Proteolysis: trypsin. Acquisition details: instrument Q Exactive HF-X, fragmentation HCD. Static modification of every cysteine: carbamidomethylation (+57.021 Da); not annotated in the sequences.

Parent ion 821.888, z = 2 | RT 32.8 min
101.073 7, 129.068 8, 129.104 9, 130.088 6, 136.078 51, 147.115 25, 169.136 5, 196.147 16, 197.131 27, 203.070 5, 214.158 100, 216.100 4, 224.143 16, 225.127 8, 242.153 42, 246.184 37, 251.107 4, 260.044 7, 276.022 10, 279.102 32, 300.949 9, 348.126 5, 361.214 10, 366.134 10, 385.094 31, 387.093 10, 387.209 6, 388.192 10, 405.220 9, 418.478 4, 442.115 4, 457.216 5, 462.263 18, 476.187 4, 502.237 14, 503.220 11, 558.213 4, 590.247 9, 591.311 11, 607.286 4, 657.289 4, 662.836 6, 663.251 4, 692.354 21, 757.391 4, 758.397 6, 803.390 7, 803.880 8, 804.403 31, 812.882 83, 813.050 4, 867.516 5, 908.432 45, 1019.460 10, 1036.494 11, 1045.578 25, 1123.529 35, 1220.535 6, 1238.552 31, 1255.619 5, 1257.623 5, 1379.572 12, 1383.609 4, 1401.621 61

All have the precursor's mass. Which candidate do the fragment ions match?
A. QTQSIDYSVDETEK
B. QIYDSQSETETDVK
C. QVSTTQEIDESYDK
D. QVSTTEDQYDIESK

B; QIYDSQSETETDVK.

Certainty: 99%
Matched peaks: 147.115: y1, 246.184: y2, 361.214: y3, 462.263: y4, 591.311: y5, 692.354: y6, 908.432: y8, 1036.494: y9, 1123.529: y10, 1238.552: y11, 1401.621: y12, 242.153: b2, 405.220: b3, 607.286: b5, 129.104: y1-H2O, 130.088: y1-NH3, 803.390: y7-H2O, 1019.460: y9-NH3, 1220.535: y11-H2O, 1383.609: y12-H2O, 224.143: b2-H2O, 225.127: b2-NH3, 387.209: b3-H2O, 388.192: b3-NH3, 502.237: b4-H2O, 503.220: b4-NH3, 590.247: b5-NH3, 1379.572: b12-H2O, 101.073: a1, 214.158: a2, 812.882: precursor-H2O++, 203.070: int DS, 216.100: int SQ, 251.107: int YD-CO, 279.102: int YD, 348.126: int YDS-H2O, 366.134: int YDS, 136.078: imm. Y